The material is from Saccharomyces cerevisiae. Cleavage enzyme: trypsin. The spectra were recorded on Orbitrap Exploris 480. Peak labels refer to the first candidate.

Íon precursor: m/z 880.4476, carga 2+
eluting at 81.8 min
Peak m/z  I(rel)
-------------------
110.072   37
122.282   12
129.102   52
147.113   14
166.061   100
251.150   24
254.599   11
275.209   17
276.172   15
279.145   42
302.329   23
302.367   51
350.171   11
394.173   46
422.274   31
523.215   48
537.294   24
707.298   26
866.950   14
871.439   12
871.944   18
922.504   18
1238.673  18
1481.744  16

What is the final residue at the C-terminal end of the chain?
Lysine, K.

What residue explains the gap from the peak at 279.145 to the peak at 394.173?
Observed 115.028, residue mass 115.027, matched to aspartate (D).

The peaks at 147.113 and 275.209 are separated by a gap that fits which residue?
The residue matching the gap of 128.096 is lysine (K), residue mass 128.095.

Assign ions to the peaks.
b1 = 166.061 | y1-H2O = 129.102 | b4 = 523.215 | b3 = 394.173 | b2 = 279.145 | Imm-H = 110.072 | y3 = 422.274 | b6-H2O = 707.298 | a2 = 251.150 | y4 = 537.294 | y8 = 922.504 | p-NH3++ = 871.944 | y2 = 275.209 | y13 = 1481.744 | int(FK) = 276.172 | y1 = 147.113 | p-H2O++ = 871.439

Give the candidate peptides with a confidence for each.
(fo)-HLDETTITNAVDFKK
Assignment confidence: good

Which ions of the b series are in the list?
b1, b2, b3 and b4.

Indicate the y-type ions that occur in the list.
y1, y2, y3, y4, y8 and y13.

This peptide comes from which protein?
C-1-tetrahydrofolate synthase, mitochondrial (MIS1, P09440), residues 137 to 151.